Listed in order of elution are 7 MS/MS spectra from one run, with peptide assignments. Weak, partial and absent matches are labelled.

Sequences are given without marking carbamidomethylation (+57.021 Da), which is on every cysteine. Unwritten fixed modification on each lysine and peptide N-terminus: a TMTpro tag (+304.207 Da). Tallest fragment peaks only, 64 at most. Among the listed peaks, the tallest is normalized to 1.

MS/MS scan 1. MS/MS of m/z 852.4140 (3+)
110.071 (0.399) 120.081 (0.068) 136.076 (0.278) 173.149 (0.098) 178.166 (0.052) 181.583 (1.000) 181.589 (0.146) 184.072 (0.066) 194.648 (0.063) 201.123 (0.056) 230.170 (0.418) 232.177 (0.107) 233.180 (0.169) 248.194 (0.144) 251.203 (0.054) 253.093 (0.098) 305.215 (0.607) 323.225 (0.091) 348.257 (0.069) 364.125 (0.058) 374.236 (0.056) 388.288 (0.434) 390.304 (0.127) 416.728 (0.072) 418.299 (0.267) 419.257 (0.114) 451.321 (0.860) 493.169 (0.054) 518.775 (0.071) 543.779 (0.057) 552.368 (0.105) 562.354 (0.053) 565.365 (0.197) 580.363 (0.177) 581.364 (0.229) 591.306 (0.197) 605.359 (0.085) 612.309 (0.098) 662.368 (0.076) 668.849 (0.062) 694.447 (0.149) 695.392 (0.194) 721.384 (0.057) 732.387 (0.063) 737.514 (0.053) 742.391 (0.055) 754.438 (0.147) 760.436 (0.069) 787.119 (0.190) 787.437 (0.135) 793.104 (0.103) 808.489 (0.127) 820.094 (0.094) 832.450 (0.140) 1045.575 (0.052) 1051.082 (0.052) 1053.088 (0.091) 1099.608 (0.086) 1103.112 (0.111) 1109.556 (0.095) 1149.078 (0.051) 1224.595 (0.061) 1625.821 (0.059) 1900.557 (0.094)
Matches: {"LYLNNES[Phospho]LN[Deamidated]NYHDEK": "uncertain, 50%", "LYLNN[Deamidated]ES[Phospho]LNNYHDEK": "outside chance, 30%"}
Marked peaks for the first candidate: 451.321 = y(1) +K, 580.363 = y(2) +E, 695.392 = y(3) +D, 832.450 = y(4) +H, 416.728 = y(4)++, 1109.556 = y(6) +NY, 1224.595 = y(7) +N[Deamidated], 418.299 = b(1) +L, 581.364 = b(2) +Y, 694.447 = b(3) +L, 808.489 = b(4) +N, 562.354 = y(2)-H2O, 1625.821 = b(11)-H3PO4, 390.304 = a(1), 110.071 = immonium H, 136.076 = immonium Y, 305.215 = intact tag

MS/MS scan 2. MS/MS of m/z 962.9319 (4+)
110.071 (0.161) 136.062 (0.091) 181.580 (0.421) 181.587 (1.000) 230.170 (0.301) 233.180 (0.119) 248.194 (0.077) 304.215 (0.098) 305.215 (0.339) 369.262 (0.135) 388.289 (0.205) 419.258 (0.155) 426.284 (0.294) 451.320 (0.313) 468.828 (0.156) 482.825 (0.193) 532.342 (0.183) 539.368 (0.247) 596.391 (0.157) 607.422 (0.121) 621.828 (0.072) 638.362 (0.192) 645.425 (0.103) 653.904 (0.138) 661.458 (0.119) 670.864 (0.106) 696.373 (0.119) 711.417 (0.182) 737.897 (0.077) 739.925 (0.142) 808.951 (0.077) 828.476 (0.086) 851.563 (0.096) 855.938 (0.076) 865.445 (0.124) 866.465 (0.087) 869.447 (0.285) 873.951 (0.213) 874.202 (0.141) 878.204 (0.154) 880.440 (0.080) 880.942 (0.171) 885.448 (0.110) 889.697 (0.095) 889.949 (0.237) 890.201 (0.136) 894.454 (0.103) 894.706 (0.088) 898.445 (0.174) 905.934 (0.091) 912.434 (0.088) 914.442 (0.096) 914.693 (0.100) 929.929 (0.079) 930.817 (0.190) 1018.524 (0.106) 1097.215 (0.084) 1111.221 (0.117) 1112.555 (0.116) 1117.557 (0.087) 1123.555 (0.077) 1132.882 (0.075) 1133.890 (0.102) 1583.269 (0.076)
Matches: {"KNILNDDGS[Phospho]S[Phospho]DGNDT[Phospho]DVHSM[Oxidation]FDRK": "uncertain, 40%", "KNILNDDGS[Phospho]S[Phospho]DGNDTDVHS[Phospho]M[Oxidation]FDRK": "outside chance, 25%", "KNILNDDGSS[Phospho]DGNDT[Phospho]DVHS[Phospho]M[Oxidation]FDRK": "outside chance, 10%", "KNILNDDGS[Phospho]SDGNDT[Phospho]DVHS[Phospho]M[Oxidation]FDRK": "outside chance, 5%"}
The doubt is over which residue is modified.
Marked peaks for the first candidate: 451.320 = y(1) +K, 607.422 = y(2) +R, 304.215 = y(2)++, 369.262 = b(1)++ +K, 851.563 = b(2) +N, 426.284 = b(2)++, 482.825 = b(3)++ +I, 539.368 = b(4)++ +L, 596.391 = b(5)++ +N, 653.904 = b(6)++ +D, 711.417 = b(7)++ +D, 739.925 = b(8)++ +G, 912.434 = y(13)-H3PO4++, 110.071 = immonium H, 305.215 = intact tag

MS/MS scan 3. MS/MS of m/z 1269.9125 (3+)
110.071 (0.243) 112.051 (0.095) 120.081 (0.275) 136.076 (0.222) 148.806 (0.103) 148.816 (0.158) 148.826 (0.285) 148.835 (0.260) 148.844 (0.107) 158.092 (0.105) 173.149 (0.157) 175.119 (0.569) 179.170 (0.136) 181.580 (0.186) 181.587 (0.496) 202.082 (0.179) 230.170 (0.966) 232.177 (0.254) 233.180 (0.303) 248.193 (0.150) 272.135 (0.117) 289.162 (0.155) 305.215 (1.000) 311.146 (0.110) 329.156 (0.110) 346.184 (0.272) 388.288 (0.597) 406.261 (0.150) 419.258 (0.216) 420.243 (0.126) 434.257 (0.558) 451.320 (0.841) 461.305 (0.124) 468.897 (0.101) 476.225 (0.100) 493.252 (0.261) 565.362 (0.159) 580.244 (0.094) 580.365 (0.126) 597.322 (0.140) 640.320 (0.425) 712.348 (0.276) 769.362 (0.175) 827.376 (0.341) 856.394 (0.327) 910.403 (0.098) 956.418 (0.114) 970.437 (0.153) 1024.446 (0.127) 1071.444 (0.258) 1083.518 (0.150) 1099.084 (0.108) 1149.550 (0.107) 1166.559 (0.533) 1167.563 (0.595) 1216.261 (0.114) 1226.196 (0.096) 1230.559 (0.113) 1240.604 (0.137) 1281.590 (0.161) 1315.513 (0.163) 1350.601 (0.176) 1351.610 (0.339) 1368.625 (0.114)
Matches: {"EYDDEDEDKKDS[Phospho]DM[Oxidation]LNSEFFGNR picked at isotope +1": "secure, 99%"}
Marked peaks: 175.119 = y(1) +R, 289.162 = y(2) +N, 346.184 = y(3) +G, 493.252 = y(4) +F, 640.320 = y(5) +F, 769.362 = y(6) +E, 856.394 = y(7) +S, 970.437 = y(8) +N, 1083.518 = y(9) +L, 1230.559 = y(10) +M[Oxidation], 434.257 = b(1) +E, 597.322 = b(2) +Y, 712.348 = b(3) +D, 827.376 = b(4) +D, 956.418 = b(5) +E, 1071.444 = b(6) +D, 1315.513 = b(8) +ED, 158.092 = y(1)-NH3, 272.135 = y(2)-NH3, 329.156 = y(3)-NH3, 476.225 = y(4)-NH3, 1166.559 = y(10)-CH4SO, 1281.590 = y(11)-CH4SO, 406.261 = a(1), 120.081 = immonium F, 136.076 = immonium Y, 305.215 = intact tag, 1167.563 = y(10)-CH4SO 13C

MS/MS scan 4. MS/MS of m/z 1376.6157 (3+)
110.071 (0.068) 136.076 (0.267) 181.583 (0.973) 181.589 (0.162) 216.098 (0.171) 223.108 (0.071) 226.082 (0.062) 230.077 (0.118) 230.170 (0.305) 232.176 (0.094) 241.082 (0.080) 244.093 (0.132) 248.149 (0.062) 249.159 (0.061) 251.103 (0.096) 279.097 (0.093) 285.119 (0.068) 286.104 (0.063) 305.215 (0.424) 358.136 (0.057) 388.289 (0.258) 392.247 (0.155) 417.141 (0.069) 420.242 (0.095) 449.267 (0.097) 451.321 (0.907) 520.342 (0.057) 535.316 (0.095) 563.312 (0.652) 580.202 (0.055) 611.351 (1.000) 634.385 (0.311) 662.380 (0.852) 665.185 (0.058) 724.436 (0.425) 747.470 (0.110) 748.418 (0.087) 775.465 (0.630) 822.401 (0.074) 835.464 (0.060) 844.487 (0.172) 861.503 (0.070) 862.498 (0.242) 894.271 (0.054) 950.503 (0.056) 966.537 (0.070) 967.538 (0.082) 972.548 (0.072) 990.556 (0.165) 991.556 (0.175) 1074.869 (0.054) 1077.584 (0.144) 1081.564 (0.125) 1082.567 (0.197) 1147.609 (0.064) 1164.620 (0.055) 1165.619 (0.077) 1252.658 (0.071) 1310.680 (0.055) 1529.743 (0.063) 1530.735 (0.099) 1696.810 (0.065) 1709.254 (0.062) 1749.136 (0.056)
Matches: {"SGNVLSQSSSYDYITNS[Phospho]DGNDNDDIDNQICK picked at isotope +1": "uncertain, 55%", "SGNVLSQSSSYDYIT[Phospho]NSDGNDNDDIDNQICK picked at isotope +1": "outside chance, 25%", "SGNVLSQSSSYDY[Phospho]ITNSDGNDNDDIDNQICK picked at isotope +1": "outside chance, 10%", "SGNVLSQSSS[Phospho]YDYITNSDGNDNDDIDNQICK picked at isotope +1": "outside chance, 5%"}
The doubt is over which residue is modified.
Marked peaks for the first candidate: 451.321 = y(1) +K, 611.351 = y(2) +C, 724.436 = y(3) +I, 966.537 = y(5) +NQ, 1081.564 = y(6) +D, 392.247 = b(1) +S, 449.267 = b(2) +G, 563.312 = b(3) +N, 662.380 = b(4) +V, 775.465 = b(5) +L, 862.498 = b(6) +S, 990.556 = b(7) +Q, 1077.584 = b(8) +S, 1164.620 = b(9) +S, 1529.743 = b(12) +SYD, 835.464 = y(4)-NH3, 844.487 = b(6)-H2O, 972.548 = b(7)-H2O, 535.316 = a(3), 634.385 = a(4), 747.470 = a(5), 216.098 = int. SQ, 223.108 = int. SY-CO, 230.077 = int. ND, 251.103 = int. SY, 279.097 = int. YD, 358.136 = int. DNQ, 136.076 = immonium Y, 305.215 = intact tag, 967.538 = y(5) 13C, 991.556 = b(7) 13C, 1082.567 = y(6) 13C, 1165.619 = b(9) 13C, 1530.735 = b(12) 13C

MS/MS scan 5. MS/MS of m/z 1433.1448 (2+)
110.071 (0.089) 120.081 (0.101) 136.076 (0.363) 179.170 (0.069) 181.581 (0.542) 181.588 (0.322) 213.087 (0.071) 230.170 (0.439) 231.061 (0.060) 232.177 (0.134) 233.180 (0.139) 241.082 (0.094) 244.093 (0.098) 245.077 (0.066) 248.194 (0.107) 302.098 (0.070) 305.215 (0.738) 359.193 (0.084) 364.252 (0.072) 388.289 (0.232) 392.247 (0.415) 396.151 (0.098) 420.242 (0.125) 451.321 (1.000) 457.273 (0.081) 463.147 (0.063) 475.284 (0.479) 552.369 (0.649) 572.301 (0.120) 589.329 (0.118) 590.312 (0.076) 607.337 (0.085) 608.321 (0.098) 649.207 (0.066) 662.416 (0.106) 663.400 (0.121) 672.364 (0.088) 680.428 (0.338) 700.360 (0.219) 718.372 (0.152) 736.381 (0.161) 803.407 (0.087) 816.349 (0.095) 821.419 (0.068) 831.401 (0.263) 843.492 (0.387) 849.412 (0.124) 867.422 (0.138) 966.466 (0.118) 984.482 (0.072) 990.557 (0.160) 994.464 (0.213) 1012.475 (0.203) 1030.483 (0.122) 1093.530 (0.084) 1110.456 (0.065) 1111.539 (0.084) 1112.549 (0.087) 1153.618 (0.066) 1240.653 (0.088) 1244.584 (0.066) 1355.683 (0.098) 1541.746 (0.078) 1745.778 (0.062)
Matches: {"ST[Phospho]NEMYVNADDSYFYQTK picked at isotope +1": "favoured, 75%", "S[Phospho]TNEMYVNADDSYFYQTK picked at isotope +1": "outside chance, 15%", "STNEMY[Phospho]VN[Deamidated]ADDSYFYQTK": "outside chance, 10%"}
Marked peaks for the first candidate: 451.321 = y(1) +K, 552.369 = y(2) +T, 680.428 = y(3) +Q, 843.492 = y(4) +Y, 990.557 = y(5) +F, 1153.618 = y(6) +Y, 1240.653 = y(7) +S, 1355.683 = y(8) +D, 1541.746 = y(10) +AD, 392.247 = b(1) +S, 816.349 = b(4) +T[Phospho]NE, 1110.456 = b(6) +MY, 662.416 = y(3)-H2O, 663.400 = y(3)-NH3, 475.284 = b(2)-H3PO4, 589.329 = b(3)-H3PO4, 718.372 = b(4)-H3PO4, 849.412 = b(5)-H3PO4, 1012.475 = b(6)-H3PO4, 1111.539 = b(7)-H3PO4, 364.252 = a(1), 231.061 = int. DD, 244.093 = int. NE, 302.098 = int. ADD, 120.081 = immonium F, 136.076 = immonium Y, 305.215 = intact tag, 1112.549 = b(7)-H3PO4 13C

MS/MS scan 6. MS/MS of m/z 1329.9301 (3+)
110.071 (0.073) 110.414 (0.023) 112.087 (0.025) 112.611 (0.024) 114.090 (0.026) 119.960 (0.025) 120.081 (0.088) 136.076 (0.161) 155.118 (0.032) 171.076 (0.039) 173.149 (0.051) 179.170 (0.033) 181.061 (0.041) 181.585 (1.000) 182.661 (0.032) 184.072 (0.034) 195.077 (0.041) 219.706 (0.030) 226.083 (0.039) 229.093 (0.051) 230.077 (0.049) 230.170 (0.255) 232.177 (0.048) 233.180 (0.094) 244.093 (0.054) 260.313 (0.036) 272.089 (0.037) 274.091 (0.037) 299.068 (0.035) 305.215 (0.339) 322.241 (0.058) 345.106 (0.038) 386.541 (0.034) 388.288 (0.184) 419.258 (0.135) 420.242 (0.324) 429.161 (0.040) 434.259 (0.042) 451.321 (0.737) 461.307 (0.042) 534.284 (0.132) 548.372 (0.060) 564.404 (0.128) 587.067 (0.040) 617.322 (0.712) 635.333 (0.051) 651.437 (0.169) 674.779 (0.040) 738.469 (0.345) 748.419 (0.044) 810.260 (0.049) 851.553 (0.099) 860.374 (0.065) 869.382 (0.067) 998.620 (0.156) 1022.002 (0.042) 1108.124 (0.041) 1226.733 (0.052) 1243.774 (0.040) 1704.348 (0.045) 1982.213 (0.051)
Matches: {"DNTPRS[Phospho]CNDYNNVNDS[Phospho]SNTQDIFISSLK picked at isotope +1": "outside chance, 20%", "DNT[Phospho]PRSCNDYNNVNDS[Phospho]SNTQDIFISSLK picked at isotope +1": "outside chance, 15%", "DNTPRS[Phospho]CNDYNNVNDSS[Phospho]NTQDIFISSLK picked at isotope +1": "outside chance, 15%", "DNT[Phospho]PRSCNDYNNVNDSS[Phospho]NTQDIFISSLK picked at isotope +1": "outside chance, 15%"}
The doubt is over which residue is modified.
Marked peaks for the first candidate: 451.321 = y(1) +K, 564.404 = y(2) +L, 651.437 = y(3) +S, 738.469 = y(4) +S, 851.553 = y(5) +I, 998.620 = y(6) +F, 1226.733 = y(8) +DI, 420.242 = b(1) +D, 534.284 = b(2) +N, 635.333 = b(3) +T, 617.322 = b(3)-H2O, 869.382 = b(12)-H3PO4++, 229.093 = int. NN, 230.077 = int. ND, 244.093 = int. QD, 810.260 = int. PRS[Phospho]CND, 112.087 = immonium R-NH3, 120.081 = immonium F, 136.076 = immonium Y, 305.215 = intact tag

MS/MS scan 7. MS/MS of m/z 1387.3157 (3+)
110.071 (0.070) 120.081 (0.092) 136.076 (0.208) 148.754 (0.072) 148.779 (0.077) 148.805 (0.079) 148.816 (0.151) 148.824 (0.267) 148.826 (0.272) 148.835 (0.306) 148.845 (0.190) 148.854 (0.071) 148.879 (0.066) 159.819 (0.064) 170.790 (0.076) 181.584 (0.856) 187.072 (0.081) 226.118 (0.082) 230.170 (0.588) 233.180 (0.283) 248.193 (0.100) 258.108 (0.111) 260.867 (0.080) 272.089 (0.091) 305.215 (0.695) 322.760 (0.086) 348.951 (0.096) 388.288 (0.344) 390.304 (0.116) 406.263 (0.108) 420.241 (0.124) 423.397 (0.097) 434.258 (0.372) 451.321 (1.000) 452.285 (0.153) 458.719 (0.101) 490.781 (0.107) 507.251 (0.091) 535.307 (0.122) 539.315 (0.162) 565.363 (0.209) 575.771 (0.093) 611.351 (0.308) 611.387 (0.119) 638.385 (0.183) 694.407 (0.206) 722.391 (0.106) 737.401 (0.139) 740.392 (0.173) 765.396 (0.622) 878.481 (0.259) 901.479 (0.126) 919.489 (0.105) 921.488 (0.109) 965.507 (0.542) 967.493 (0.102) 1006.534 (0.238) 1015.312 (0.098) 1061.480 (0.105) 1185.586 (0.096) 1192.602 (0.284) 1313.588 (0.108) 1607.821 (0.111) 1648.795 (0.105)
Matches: {"ETTEIQGEIMGETKS[Phospho]S[Phospho]IEADFEPQECK picked at isotope +1": "uncertain, 45%", "ETTEIQGEIMGET[Phospho]KSS[Phospho]IEADFEPQECK picked at isotope +1": "outside chance, 25%", "ETTEIQGEIMGET[Phospho]KS[Phospho]SIEADFEPQECK picked at isotope +1": "outside chance, 20%"}
The doubt is over which residue is modified.
Marked peaks for the first candidate: 451.321 = y(1) +K, 611.351 = y(2) +C, 740.392 = y(3) +E, 965.507 = y(5) +PQ, 434.258 = b(1) +E, 535.307 = b(2) +T, 765.396 = b(4) +TE, 878.481 = b(5) +I, 1006.534 = b(6) +Q, 1192.602 = b(8) +GE, 722.391 = y(3)-H2O, 1648.795 = y(23)-H3PO4++, 406.263 = a(1), 737.401 = a(4), 120.081 = immonium F, 305.215 = intact tag

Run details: The biological material was derived from Plasmodium falciparum 3D7. Conditions of this sample: strain: 3D7; material: schizonts; treatment: compound 2 for 2 h then washout for 15 min; extract: phosphopeptides (SMOAC TiO2 and Fe-NTA), high pH reversed-phase fraction; tmt mix: PKG-GFP control, pkg T695A and pkg T695E lines (rapamycin treated), 3 biological x 2 technical replicates; fraction: 4. Protease: trypsin. How were the spectra acquired? On Orbitrap Eclipse, using HCD.